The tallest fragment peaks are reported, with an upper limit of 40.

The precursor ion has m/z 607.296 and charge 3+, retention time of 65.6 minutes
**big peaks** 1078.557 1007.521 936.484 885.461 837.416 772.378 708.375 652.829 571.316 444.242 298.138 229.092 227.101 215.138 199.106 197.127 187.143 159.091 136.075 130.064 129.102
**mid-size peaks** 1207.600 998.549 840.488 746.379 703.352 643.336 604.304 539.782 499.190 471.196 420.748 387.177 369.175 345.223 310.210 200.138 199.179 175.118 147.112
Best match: GGNWTPEAAVEHPEAVR, probability 99%
Elemental formula: C79H118N24O26
Share of listed intensity explained: 58%
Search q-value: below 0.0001
Order taken from the database: G1-N3, P13-E14, A15-V16
Assignments:
* 175.118 = y(1)
* 345.223 = y(3)
* 571.316 = y(5)
* 708.375 = y(6)
* 837.416 = y(7)
* 936.484 = y(8)
* 1007.521 = y(9)
* 1078.557 = y(10)
* 539.782 = y(10)^2
* 1207.600 = y(11)
* 604.304 = y(11)^2
* 652.829 = y(12)^2
* 703.352 = y(13)^2
* 229.092 = b(3)
* 499.190 = b(5)-17
* 199.106 = TP internal
* 227.101 = PE internal
* 298.138 = PEA internal
* 369.175 = PEAA internal
* 159.091 = immonium W

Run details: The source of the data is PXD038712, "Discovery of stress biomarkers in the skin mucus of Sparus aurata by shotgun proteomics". Species: Sparus aurata. Sample details: material: skin mucus; treatment: hypoxia. Digested with trypsin. Acquisition instrument: Q Exactive.